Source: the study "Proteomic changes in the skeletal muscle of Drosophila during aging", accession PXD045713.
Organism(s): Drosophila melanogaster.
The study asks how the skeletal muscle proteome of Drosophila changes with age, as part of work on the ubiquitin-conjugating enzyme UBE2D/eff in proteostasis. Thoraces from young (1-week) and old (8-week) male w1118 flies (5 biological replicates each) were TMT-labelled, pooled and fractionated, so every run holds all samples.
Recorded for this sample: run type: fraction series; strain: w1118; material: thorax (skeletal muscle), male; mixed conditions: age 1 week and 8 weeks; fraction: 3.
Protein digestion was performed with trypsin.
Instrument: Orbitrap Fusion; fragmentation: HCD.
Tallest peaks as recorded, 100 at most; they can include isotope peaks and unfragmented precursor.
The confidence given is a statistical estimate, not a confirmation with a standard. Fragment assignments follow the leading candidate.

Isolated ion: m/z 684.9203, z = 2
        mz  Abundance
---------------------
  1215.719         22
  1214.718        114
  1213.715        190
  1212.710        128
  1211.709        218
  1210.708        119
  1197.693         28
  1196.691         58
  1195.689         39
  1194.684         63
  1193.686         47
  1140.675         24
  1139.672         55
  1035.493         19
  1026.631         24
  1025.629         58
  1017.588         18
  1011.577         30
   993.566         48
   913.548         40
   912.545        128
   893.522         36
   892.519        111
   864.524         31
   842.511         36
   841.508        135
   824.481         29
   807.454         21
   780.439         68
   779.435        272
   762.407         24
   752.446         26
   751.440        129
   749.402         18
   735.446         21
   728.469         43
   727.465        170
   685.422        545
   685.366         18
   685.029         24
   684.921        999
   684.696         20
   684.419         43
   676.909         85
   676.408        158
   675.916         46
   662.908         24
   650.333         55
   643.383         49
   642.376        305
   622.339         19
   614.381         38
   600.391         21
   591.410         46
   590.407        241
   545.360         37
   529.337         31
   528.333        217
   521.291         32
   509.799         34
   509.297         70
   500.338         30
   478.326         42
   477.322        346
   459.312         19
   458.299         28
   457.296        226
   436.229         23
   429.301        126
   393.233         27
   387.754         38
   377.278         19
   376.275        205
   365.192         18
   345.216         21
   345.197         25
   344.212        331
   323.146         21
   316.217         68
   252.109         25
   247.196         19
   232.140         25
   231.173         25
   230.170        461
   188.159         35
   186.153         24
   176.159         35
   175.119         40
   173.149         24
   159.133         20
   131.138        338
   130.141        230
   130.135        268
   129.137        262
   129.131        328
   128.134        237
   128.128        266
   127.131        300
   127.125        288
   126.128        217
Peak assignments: y1 = 376.275 | y2 = 477.322 | y3 = 590.407 | y4 = 727.465 | y5 = 841.508 | y6 = 912.545 | y7 = 1025.629 | b1 = 344.212 | b2 = 457.296 | b3 = 528.333 | b4 = 642.376 | b5 = 779.435 | b6 = 892.519 | b7 = 993.566 | y2-H2O = 459.312 | y5-NH3 = 824.481 | b5-NH3 = 762.407 | a1 = 316.217 | a2 = 429.301 | a3 = 500.338 | a4 = 614.381 | a5 = 751.440 | a6 = 864.524 | parent-H2O++ = 675.916 | parent-NH3++ = 676.408 | parent++ = 684.921 | internal-NH = 252.109 | internal-ANH = 323.146 | internal-NHL = 365.192 | internal-LANH = 436.229 | tag ion = 230.170 | tag reporter = 126.128 | tag reporter = 127.125 | tag reporter = 127.131 | tag reporter = 128.128 | tag reporter = 128.134 | tag reporter = 129.131 | tag reporter = 129.137 | tag reporter = 130.135 | tag reporter = 130.141 | tag reporter = 131.138 | tag ion iso1 = 231.173 | b1 iso1 = 345.216 | y1 iso1 = 377.278 | b2 iso1 = 458.299 | y2 iso1 = 478.326 | b3 iso1 = 529.337 | y3 iso1 = 591.410 | b4 iso1 = 643.383 | parent-NH3++ iso1 = 676.909 | parent++ iso1 = 685.422 | y4 iso1 = 728.469 | a5 iso1 = 752.446 | b5 iso1 = 780.439 | y5 iso1 = 842.511 | b6 iso1 = 893.522 | y6 iso1 = 913.548 | y7 iso1 = 1026.631
Best candidate: (+229.16)-NLANHLTK(+229.16)
Match probability: 99%
Molecular formula: C55[13C]8H107N15[15N]2O16; Calculated mass: 1367.8291 Da; Error: -2.2 ppm; Share of listed intensity explained: 82%; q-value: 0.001; Neutral mass: 1367.826 Da